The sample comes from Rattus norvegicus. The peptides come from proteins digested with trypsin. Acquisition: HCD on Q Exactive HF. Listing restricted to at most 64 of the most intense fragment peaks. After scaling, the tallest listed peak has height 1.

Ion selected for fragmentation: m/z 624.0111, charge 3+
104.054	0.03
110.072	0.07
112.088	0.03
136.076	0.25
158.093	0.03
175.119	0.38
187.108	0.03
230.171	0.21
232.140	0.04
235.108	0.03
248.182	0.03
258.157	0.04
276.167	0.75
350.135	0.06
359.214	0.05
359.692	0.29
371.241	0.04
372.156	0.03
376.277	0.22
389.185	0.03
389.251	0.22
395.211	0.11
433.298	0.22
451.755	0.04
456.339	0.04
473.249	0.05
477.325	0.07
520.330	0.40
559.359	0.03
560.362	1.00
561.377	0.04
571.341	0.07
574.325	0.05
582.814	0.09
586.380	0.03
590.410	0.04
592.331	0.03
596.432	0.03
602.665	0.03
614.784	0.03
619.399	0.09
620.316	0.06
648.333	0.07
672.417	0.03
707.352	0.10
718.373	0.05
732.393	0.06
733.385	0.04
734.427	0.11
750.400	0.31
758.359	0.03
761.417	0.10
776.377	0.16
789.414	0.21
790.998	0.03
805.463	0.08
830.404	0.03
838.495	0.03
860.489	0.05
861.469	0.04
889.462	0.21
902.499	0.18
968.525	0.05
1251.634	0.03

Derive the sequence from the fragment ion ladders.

Precursor m/z 624.0111, charge 3+, neutral mass 1869.011 Da.

y ladder, starting at 19.018 for water plus a proton, read from the C-terminus:
y1 376.277: +357.259 = K(+229.16)
y2 433.298: +57.021 = G
y3 520.330: +87.032 = S
y4 619.399: +99.069 = V
y5 734.427: +115.028 = D
y6 805.463: +71.036 = A
y7 968.525: +163.062 = Y
Between the last y ion and the whole peptide (MH+): 901.49 = a gap, not read here

b ions read from the N-terminal end; the starting point is a proton (1.007):
b 571.341: +570.334 = a gap, not read here
b 718.373: +147.032 = M(+15.99)
b 789.414: +71.041 = A
b 902.499: +113.085 = L/I
b 1251.634: +349.135 = a mass that would fit W + Y

Sequence with mass gaps: (570.334 Da)M(+15.99)ALYADVSGK(+229.16). Any L could be I.

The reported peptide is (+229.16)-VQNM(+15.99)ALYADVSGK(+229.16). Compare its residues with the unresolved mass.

Gap 570.334 -> (+229.16)-VQN (570.333)
Total: 1869.007 Da calculated, 1869.011 Da from the precursor.

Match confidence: near certain
Marked peaks: 104.054 (M immonium); 136.076 (Y immonium); 230.171 (cleaved tag); 350.135 (int YAD); 376.277 (y(1)); 433.298 (y(2)); 520.330 (y(3)); 571.341 (b(3)); 619.399 (y(4)); 718.373 (b(4)); 734.427 (y(5)); 761.417 (a(5)); 789.414 (b(5)); 805.463 (y(6)); 838.495 (b(6)-CH4SO); 902.499 (b(6)); 968.525 (y(7)); 1251.634 (b(9))